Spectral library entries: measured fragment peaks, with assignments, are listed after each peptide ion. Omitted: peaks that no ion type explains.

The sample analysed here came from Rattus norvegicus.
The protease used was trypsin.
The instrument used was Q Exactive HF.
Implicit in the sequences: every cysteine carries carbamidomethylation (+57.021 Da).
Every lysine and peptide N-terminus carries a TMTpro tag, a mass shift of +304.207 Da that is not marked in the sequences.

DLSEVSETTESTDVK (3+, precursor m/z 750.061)
  171.076(5) internal-ST-H2O
  185.092(14) internal-TT-H2O
  189.087(5) internal-ST
  199.071(9) internal-SE-H2O
  203.103(6) internal-TT
  213.087(5) internal-ET-H2O
  217.082(15) internal-SE
  231.097(7) internal-ET
  300.119(15) internal-SET-H2O
  305.214(8) intact tag
  318.129(6) internal-SET
  420.241(10) b1
  451.320(89) y1
  533.325(14) b2
  550.388(52) y2
  602.347(10) b3-H2O
  620.356(16) b3
  665.415(39) y3
  731.389(17) b4-H2O
  766.463(30) y4
  820.474(9) a5
  830.458(5) b5-H2O
  835.485(5) y5-H2O
  848.468(100) b5
  853.495(41) y5
  917.490(45) b6-H2O
  935.500(47) b6
  964.528(5) y6-H2O
  982.538(14) y6
  1036.548(5) a7
  1046.532(20) b7-H2O
  1064.543(35) b7
  1083.585(10) y7
  1147.581(13) b8-H2O
  1165.591(18) b8
  1184.632(4) y8
  1248.627(21) b9-H2O
  1377.669(4) b10-H2O
Estimated confidence: 99%

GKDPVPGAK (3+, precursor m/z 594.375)
  305.214(11) intact tag
  451.320(16) y1
  522.357(6) y2
  579.378(10) y3
  676.431(100) y4
  872.552(27) y6
  909.564(81) b3
  1006.618(9) b4
  1077.691(29) a5
  1105.686(43) b5
  1781.104(21) parent
Estimated confidence: 99%